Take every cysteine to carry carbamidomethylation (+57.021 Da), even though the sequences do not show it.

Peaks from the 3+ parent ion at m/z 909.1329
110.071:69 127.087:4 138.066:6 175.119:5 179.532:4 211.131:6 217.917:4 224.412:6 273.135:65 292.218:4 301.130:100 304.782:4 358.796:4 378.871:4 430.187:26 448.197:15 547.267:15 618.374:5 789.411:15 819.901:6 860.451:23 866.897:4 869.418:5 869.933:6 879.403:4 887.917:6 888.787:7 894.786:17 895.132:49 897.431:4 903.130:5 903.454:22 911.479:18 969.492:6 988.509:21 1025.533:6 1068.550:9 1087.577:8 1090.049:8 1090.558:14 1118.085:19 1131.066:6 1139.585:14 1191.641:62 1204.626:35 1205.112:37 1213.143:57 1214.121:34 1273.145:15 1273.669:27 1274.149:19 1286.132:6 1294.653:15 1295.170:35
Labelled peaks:
y1	175.119
y7	789.411
y8	860.451
y9	988.509
y10	1087.577
y15 2+	911.479
y17 2+	1025.533
y18 2+	1090.049
y19 2+	1139.585
y20 2+	1213.143
y21 2+	1294.653
b2	301.130
b3	448.197
b4	547.267
b12 2+	819.901
b13 2+	869.418
y19-NH3 2+	1131.066
y20-NH3 2+	1204.626
y21-NH3 2+	1286.132
b3-H2O	430.187
a2	273.135
p-H2O 3+	903.130
p-NH3 3+	903.454
immonium H	110.071
y18 2+ 13C	1090.558
Sequence: HYFVELDRFPYK(carb)VQAGQTSIQR - probable, 85%
Modified residues: carbamylation on K12
Elemental formula: C124H185N35O35
Mass error: -0.1 ppm
Intensity explained: 59%
Backbone bonds with an ion: 11 of 21
Order not shown by the fragments: L6-D7, R8-K12, G16-Q21

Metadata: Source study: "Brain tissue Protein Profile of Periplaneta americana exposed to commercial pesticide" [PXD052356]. Sample: Periplaneta americana. Digestion: trypsin. The peptide ions were fragmented by HCD; the mass spectrometer was Q Exactive.